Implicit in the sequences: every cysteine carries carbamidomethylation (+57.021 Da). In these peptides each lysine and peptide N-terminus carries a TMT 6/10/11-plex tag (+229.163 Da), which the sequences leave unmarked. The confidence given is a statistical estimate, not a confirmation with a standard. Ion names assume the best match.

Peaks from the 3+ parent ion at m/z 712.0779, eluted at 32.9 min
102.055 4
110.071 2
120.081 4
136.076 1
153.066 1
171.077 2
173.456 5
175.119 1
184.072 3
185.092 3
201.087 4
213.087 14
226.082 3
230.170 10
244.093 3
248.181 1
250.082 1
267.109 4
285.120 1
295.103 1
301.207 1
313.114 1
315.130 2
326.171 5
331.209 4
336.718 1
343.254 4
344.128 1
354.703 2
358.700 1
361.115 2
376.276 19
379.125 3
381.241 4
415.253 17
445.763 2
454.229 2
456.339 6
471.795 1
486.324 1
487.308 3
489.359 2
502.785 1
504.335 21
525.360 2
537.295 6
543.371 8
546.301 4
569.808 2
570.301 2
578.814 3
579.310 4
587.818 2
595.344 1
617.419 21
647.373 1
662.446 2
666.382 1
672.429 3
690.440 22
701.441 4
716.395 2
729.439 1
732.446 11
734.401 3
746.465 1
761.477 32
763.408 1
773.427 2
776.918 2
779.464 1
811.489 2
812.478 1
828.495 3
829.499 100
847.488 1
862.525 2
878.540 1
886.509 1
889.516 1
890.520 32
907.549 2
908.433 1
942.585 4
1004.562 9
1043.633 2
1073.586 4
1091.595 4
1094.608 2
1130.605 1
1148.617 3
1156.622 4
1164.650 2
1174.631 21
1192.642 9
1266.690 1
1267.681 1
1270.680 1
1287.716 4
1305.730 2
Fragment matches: 376.276 is y1 +K; 504.335 is y2 +Q; 617.419 is y3 +I; 732.446 is y4 +D; 829.499 is y5 +P; 415.253 is y5 2+; 942.585 is y6 +I; 471.795 is y6 2+; 1043.633 is y7 +T; 343.254 is b1 +L; 456.339 is b2 +L; 543.371 is b3 +S; 690.440 is b4 +F; 761.477 is b5 +A; 890.520 is b6 +E; 1004.562 is b7 +N; 1091.595 is b8 +S; 1192.642 is b9 +T; 1305.730 is b10 +I; 486.324 is y2-H2O; 487.308 is y2-NH3; 811.489 is y5-H2O; 812.478 is y5-NH3; 525.360 is b3-H2O; 672.429 is b4-H2O; 1073.586 is b8-H2O; 1174.631 is b9-H2O; 1287.716 is b10-H2O; 662.446 is a4; 862.525 is a6; 1164.650 is a9; 185.092 is internal PD-CO; 201.087 is internal AE; 213.087 is internal PD; 226.082 is internal EN-H2O; 244.093 is internal EN; 315.130 is internal AEN; 326.171 is internal IPD; 454.229 is internal PDIQ; 102.055 is immonium E; 120.081 is immonium F; 230.170 is tag ion
Sequence: LLSFAENSTIPDIQK, probability 0.99
Mods: only the fixed ones; Elemental formula: C91[13C]8H162N20[15N]2O29; Calculated monoisotopic mass: 2133.2087 Da; Matched intensity: 78%; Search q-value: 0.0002; Species: Homo sapiens; Order not fixed by the main ion series: none

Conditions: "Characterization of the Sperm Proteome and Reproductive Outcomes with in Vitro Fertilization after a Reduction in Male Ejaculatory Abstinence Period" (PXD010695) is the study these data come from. Sample: Homo sapiens. Protein digestion was performed with trypsin. The fragmentation method was HCD, and the measurements were made on Orbitrap Fusion.